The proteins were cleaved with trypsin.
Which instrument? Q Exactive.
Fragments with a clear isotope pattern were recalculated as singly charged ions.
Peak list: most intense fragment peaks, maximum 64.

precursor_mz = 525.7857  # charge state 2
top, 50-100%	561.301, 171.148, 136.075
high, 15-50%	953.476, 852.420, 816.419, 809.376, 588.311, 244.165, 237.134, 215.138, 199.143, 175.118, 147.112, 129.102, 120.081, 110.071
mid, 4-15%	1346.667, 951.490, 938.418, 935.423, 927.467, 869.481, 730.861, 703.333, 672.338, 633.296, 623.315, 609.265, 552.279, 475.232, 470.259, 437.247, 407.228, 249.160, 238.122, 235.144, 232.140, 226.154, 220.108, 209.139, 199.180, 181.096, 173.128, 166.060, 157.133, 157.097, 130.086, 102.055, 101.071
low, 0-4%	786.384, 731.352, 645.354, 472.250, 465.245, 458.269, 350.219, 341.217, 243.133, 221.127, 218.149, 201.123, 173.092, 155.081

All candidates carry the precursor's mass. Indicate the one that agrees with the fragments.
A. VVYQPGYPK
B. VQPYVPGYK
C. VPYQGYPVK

Answer: A (VVYQPGYPK).

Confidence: near certain
Matched peaks: 147.112 = y1; 244.165 = y2; 407.228 = y3; 561.301 = y5; 852.420 = y7; 951.490 = y8; 199.143 = b2; 129.102 = y1-H2O; 130.086 = y1-NH3; 226.154 = y2-H2O; 672.338 = y6-NH3; 472.250 = b4-H2O; 171.148 = a2; 155.081 = internal PG; 101.071 = imm Q; 136.075 = imm Y